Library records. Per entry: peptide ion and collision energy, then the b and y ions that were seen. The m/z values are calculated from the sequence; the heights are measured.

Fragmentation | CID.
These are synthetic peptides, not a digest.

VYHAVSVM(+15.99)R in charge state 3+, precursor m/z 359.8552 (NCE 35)
175.119 ; intensité 6 = y1
211.115 ; intensité 9 = y3++
236.121 ; intensité 3 = b4++
254.631 ; intensité 30 = y4++
263.139 ; intensité 6 = b2
285.655 ; intensité 26 = b5++
304.165 ; intensité 4 = y5++
322.154 ; intensité 57 = y2
329.171 ; intensité 12 = b6++
339.684 ; intensité 4 = y6++
378.706 ; intensité 4 = b7++
400.198 ; intensité 7 = b3
408.213 ; intensité 17 = y7++
421.223 ; intensité 25 = y3
471.235 ; intensité 20 = b4
489.745 ; intensité 100 = y8++
508.255 ; intensité 75 = y4
570.303 ; intensité 17 = b5
607.323 ; intensité 3 = y5
657.336 ; intensité 10 = b6
678.360 ; intensité 4 = y6

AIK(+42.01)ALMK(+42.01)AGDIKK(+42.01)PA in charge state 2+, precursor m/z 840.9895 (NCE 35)
355.234 ; intensité 2 = b3
357.213 ; intensité 13 = y3
426.271 ; intensité 2 = b4
485.308 ; intensité 26 = y4
539.355 ; intensité 3 = b5
542.297 ; intensité 1 = b10++
598.392 ; intensité 6 = y5
663.876 ; intensité 1 = y12++
670.396 ; intensité 4 = b6
713.419 ; intensité 5 = y6
747.939 ; intensité 100 = b13++
748.929 ; intensité 17 = y13++
770.441 ; intensité 11 = y7
796.466 ; intensité 8 = b14++
805.471 ; intensité 2 = y14++
911.538 ; intensité 12 = b8
968.560 ; intensité 5 = b9
1011.583 ; intensité 3 = y9
1083.587 ; intensité 8 = b10
1142.624 ; intensité 3 = y10
1196.671 ; intensité 41 = b11
1255.708 ; intensité 1 = y11
1324.766 ; intensité 9 = b12
1326.745 ; intensité 3 = y12
1494.871 ; intensité 65 = b13
1496.850 ; intensité 18 = y13

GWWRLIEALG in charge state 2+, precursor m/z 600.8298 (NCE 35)
189.123 ; intensité 3 = y2
260.160 ; intensité 3 = y3
389.203 ; intensité 10 = y4
506.772 ; intensité 33 = b8++
563.314 ; intensité 100 = b9++
699.373 ; intensité 2 = b5
812.457 ; intensité 20 = b6
941.499 ; intensité 11 = b7
1012.536 ; intensité 30 = b8

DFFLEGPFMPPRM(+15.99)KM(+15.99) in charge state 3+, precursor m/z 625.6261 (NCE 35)
221.095 ; intensité 1 = y3++
263.103 ; intensité 14 = b2
396.199 ; intensité 8 = y6++
410.171 ; intensité 21 = b3
441.184 ; intensité 2 = y3
461.719 ; intensité 3 = y7++
523.255 ; intensité 16 = b4
535.253 ; intensité 2 = y8++
583.780 ; intensité 11 = y9++
597.285 ; intensité 7 = y4
612.290 ; intensité 74 = y10++
652.298 ; intensité 19 = b5
676.812 ; intensité 90 = y11++
709.319 ; intensité 5 = b6
717.847 ; intensité 2 = b12++
733.354 ; intensité 72 = y12++
791.390 ; intensité 2 = y6
806.888 ; intensité 100 = y13++
855.413 ; intensité 4 = b14++
1084.481 ; intensité 3 = b9